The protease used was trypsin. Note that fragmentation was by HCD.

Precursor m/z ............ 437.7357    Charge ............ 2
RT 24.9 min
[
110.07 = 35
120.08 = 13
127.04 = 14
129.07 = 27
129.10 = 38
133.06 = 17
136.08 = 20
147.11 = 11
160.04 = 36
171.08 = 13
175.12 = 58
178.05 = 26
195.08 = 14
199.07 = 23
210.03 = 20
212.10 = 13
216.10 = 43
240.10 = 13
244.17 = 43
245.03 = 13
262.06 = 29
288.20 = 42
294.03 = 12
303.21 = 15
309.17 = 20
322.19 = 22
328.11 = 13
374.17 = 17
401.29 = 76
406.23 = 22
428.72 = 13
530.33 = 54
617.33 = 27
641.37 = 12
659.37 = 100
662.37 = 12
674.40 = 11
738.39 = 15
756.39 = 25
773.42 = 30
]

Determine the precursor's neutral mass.
Multiplying (m/z − 1.00728) by 2 gives a neutral mass of 873.457 Da.

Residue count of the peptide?
The peptide has 7 residues.

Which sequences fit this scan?
TNEELLR
Match confidence: very high, 99%

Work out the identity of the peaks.
659.37 -> y5, 401.29 -> y3, 175.12 -> y1, 530.33 -> y4, 216.10 -> b2, 288.20 -> y2, 773.42 -> y6, 756.39 -> y6-NH3, 199.07 -> b2-NH3, 328.11 -> b3-NH3, 641.37 -> y5-H2O